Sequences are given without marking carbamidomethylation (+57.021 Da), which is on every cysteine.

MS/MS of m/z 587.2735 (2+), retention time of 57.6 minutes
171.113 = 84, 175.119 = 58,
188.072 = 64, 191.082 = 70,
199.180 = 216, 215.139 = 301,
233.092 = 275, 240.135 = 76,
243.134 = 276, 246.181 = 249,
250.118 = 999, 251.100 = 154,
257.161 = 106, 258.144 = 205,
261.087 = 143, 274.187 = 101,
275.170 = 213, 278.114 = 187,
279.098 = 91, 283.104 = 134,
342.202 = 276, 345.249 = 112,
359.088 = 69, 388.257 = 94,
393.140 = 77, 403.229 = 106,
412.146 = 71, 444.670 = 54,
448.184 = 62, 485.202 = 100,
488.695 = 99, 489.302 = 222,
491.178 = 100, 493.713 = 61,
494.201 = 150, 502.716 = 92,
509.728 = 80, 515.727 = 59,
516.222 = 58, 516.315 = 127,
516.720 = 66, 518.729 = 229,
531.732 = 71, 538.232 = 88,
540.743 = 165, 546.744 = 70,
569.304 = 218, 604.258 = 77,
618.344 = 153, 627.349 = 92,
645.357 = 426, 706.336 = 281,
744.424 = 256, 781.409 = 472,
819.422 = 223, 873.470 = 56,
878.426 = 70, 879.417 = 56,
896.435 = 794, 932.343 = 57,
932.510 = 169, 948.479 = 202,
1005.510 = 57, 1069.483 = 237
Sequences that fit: {"NYDYETLQK": "confident"}
Modifications: none
Molecular formula: C52H76N12O19
Theoretical neutral mass: 1172.5350 Da
Backbone bonds with an ion: 6 of 8
Protein's organism: Aquifex aeolicus
Precursor neutral mass: 1172.532 Da
Residues the ladder does not order: N1-Y2, Q8-K9
Peak labels: 250.12 a2; 257.16 y2-H2O; 258.14 y2-NH3; 261.09 b2-NH3; 275.17 y2; 278.11 b2; 388.26 y3; 393.14 b3; 489.30 y4; 618.34 y5; 781.41 y6; 878.43 y7-H2O; 879.42 y7-NH3; 896.44 y7

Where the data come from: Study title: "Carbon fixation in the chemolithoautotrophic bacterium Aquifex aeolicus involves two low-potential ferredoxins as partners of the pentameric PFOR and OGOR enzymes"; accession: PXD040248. The sample was obtained from Aquifex aeolicus. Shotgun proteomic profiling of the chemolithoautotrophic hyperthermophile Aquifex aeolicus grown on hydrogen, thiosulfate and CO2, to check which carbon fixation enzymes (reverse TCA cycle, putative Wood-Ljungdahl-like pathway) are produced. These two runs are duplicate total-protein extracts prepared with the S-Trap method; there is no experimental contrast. Conditions of this sample: strain: VF5; material: cells; medium: SME mineral medium with thiosulfate under H2/CO2; time: late exponential phase; extract: total protein extract (5% SDS), S-Trap digestion. Enzyme: trypsin. Data were collected with HCD fragmentation on Q Exactive.